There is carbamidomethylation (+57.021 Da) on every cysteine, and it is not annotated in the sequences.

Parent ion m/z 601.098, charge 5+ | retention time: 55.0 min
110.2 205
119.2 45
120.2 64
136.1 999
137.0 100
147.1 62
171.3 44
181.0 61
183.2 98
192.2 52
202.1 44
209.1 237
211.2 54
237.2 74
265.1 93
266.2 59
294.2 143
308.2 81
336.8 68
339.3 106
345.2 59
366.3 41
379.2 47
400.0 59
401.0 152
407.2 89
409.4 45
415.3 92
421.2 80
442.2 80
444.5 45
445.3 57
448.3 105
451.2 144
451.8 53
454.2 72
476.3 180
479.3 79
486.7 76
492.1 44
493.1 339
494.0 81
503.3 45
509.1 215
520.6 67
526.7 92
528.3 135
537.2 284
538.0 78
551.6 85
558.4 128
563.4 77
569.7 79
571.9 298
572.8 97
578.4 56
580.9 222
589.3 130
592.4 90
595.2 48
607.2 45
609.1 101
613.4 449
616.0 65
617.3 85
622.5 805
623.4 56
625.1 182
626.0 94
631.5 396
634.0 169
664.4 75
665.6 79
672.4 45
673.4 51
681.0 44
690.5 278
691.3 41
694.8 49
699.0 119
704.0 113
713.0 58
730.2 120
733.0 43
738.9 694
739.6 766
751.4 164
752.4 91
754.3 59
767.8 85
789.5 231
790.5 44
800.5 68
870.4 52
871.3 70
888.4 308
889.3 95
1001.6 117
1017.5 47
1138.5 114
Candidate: HAVIHNQTN[+0.9840]GSTYTPLQHIHSGQGQFK
Confidence: high
Alternative assignments: none
Mods: deamidation on N9 | Matched intensity: 50% | Precursor neutral mass: 3000.454 Da
Marked peaks: [(110.2, "Imm-H"), (120.2, "Imm-F"), (136.1, "Imm-Y"), (147.1, "y1"), (181.0, "a2"), (209.1, "b2"), (294.2, "y2"), (308.2, "b3"), (401.0, "b7(2+)"), (421.2, "b4"), (451.2, "b8(2+)"), (479.3, "y4"), (493.1, "y13(3+)"), (509.1, "b9(2+)"), (537.2, "b10(2+)"), (558.4, "b5"), (580.9, "b11(2+) or y15(3+)"), (589.3, "y5-18"), (631.5, "b12(2+)"), (634.0, "y11(2+)"), (664.4, "y6"), (672.4, "b6"), (690.5, "y12(2+)"), (704.0, "b13-18(2+)"), (713.0, "b13(2+)"), (738.9, "y13(2+)"), (751.4, "y7"), (752.4, "y7 isotope"), (789.5, "y14(2+)"), (800.5, "b7"), (870.4, "y8-18"), (888.4, "y8"), (889.3, "y8 isotope"), (1001.6, "y9"), (1138.5, "y10")]

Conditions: Conditions of this sample: organism: Salmonella enterica serovar Typhimurium; material: cells; medium: M9CA medium with glucose. The digesting enzyme was trypsin. Instrument: Orbitrap Fusion Lumos. MS2 resolution: low (0.5 m/z tolerance).